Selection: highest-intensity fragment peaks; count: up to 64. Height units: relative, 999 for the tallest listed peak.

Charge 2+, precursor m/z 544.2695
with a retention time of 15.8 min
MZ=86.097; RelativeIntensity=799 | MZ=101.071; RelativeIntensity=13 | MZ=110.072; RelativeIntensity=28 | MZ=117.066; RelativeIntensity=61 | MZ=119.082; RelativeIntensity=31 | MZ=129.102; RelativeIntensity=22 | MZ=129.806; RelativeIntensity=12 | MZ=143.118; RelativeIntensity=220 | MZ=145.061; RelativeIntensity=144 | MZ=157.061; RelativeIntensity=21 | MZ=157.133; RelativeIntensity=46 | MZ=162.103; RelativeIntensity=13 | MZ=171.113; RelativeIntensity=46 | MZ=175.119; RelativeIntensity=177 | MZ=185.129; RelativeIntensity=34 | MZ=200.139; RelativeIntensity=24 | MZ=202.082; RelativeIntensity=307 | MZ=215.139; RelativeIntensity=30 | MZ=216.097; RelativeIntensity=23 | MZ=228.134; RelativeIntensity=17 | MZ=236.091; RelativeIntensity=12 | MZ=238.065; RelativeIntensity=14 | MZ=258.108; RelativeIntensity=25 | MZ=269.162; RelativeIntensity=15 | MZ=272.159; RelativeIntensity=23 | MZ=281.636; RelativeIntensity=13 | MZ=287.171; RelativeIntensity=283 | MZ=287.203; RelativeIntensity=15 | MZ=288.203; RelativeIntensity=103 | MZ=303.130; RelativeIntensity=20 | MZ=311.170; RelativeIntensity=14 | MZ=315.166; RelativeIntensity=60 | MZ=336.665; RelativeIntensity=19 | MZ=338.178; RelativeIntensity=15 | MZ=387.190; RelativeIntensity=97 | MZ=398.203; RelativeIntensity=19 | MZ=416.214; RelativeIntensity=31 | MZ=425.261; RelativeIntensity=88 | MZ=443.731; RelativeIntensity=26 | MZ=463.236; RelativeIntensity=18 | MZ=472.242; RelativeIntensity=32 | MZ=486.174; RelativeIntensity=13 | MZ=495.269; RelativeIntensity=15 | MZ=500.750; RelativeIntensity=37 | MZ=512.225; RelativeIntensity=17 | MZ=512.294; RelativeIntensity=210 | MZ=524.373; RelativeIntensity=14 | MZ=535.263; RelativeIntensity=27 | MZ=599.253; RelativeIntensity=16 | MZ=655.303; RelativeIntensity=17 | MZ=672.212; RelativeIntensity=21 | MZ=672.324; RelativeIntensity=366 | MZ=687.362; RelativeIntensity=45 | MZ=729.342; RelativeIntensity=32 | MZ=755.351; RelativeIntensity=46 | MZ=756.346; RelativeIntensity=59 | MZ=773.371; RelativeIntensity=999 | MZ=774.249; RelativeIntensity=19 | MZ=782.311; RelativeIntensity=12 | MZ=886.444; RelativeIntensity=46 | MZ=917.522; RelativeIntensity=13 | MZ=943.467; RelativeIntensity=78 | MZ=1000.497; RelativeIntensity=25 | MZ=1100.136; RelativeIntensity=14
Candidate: SGGITC(cam)SHLR
Conf.: 0.99
PTMs: carbamidomethylation on C6
Formula: C43H74N16O15S
Calculated monoisotopic mass: 1086.5240 Da
Share of listed intensity explained: 87%
Cleavages seen: 9 of 9
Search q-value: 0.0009
Protein match: Pyruvate:ferredoxin oxidoreductase (nifJ, E6MEU9)
Fragment assignments:
* 86.097 = immonium L/I
* 110.072 = immonium H
* 117.066 = a2
* 143.118 = int(GI-CO)
* 145.061 = b2
* 171.113 = int(GI)
* 175.119 = y1
* 202.082 = b3
* 215.139 = int(IT)
* 228.134 = int(GGI)
* 272.159 = int(GIT)
* 287.171 = a4
* 288.203 = y2
* 315.166 = b4
* 336.665 = y5 2+
* 387.190 = y6 2+
* 398.203 = b5-H2O
* 416.214 = b5
* 425.261 = y3
* 443.731 = y7 2+
* 463.236 = y8-H2O 2+
* 472.242 = y8 2+
* 486.174 = int(TC(cam)SH)
* 495.269 = y4-NH3
* 500.750 = y9 2+
* 512.294 = y4
* 535.263 = parent-H2O 2+
* 655.303 = y5-NH3
* 672.324 = y5
* 756.346 = y6-NH3
* 773.371 = y6
* 943.467 = y8
* 1000.497 = y9

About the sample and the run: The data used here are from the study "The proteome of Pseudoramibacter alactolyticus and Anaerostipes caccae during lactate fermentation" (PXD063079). The study covers Anaerostipes caccae and Pseudoramibacter alactolyticus. Sample details: material: cells; time: mid-exponential phase. enzyme=trypsin. The peptide ions were fragmented by HCD; the mass spectrometer was Q Exactive.